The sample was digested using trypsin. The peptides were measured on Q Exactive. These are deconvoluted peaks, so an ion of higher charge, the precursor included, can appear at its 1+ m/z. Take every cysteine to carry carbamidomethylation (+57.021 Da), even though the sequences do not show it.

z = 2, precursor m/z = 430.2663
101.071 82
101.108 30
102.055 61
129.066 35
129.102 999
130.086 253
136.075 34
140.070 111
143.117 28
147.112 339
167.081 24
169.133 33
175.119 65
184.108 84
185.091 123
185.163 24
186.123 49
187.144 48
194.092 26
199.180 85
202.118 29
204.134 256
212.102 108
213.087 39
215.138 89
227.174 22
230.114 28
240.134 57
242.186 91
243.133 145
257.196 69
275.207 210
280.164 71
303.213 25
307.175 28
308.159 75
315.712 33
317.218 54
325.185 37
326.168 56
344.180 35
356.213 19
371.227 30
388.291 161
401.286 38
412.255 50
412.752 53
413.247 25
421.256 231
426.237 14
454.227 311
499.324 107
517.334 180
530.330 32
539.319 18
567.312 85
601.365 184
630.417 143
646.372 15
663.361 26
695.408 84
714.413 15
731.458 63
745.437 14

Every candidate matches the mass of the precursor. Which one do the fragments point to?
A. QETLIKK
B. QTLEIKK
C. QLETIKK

Choice B, QTLEIKK. Matched b and y ion counts: 4 for A, 8 for B and 4 for C.

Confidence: 99%
Marked peaks: 147.11 y1, 275.21 y2, 388.29 y3, 517.33 y4, 630.42 y5, 315.71 y5^2+, 731.46 y6, 230.11 b2, 129.10 y1-H2O, 130.09 y1-NH3, 257.20 y2-H2O, 499.32 y4-H2O, 212.10 b2-H2O, 213.09 b2-NH3, 325.19 b3-H2O, 326.17 b3-NH3, 454.23 b4-H2O, 567.31 b5-H2O, 695.41 b6-H2O, 101.07 a1, 202.12 a2, 421.26 parent-H2O^2+, 187.14 internal-TL-CO, 215.14 internal-TL, 242.19 internal-IK, 243.13 internal-LE, 344.18 internal-TLE, 371.23 internal-EIK, 101.11 imm K, 102.06 imm E